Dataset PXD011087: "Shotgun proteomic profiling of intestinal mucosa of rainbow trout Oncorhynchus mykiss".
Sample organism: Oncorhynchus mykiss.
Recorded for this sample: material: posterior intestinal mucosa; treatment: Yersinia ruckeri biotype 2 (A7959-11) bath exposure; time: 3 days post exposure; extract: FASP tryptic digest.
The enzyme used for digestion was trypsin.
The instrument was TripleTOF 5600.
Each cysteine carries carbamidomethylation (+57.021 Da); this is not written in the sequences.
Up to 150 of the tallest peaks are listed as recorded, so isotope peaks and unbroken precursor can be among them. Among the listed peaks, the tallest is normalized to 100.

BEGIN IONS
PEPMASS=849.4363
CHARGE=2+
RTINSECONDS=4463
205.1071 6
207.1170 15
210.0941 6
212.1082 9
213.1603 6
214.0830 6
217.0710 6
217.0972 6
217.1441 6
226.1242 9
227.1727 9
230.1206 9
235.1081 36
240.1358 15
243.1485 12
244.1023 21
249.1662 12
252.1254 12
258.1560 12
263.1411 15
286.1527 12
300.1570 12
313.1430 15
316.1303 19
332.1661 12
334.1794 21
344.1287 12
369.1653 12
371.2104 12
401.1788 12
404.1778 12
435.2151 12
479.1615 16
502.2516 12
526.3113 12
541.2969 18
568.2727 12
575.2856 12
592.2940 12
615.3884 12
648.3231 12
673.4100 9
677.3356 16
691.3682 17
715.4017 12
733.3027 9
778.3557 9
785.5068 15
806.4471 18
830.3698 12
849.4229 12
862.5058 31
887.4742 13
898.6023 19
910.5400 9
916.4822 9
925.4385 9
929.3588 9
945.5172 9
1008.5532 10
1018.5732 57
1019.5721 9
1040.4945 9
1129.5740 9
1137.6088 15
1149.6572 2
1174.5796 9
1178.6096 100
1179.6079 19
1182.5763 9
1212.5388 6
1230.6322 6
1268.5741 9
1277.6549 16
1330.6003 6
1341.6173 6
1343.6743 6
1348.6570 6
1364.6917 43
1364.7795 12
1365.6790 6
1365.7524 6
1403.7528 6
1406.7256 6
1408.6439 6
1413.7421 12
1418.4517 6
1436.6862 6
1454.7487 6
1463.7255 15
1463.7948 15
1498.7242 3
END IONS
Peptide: AYVSVCGVFQGLLER
Confidence in the match: fairly confident
Runners-up: none found
Chemical formula: C76H120N20O22S
Matched intensity: 30%
Bonds covered: 6 of 14
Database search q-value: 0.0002
Source protein: Galactosidase, beta 1-like (glb1l, A0A8K9XPJ7)
Precursor neutral mass: 1696.858 Da
Peaks accounted for:
| m/z | ion |
|---|---|
| 207.1170 | a2 |
| 217.0972 | b2-H2O |
| 235.1081 | b2 |
| 286.1527 | y2-H2O |
| 334.1794 | b3 |
| 715.4017 | y6 |
| 1018.5732 | y9 |
| 1019.5721 | y9 13C |
| 1178.6096 | y10 |
| 1179.6079 | y10 13C |
| 1277.6549 | y11 |
| 1364.6917 | y12 |
| 1463.7948 | y13 |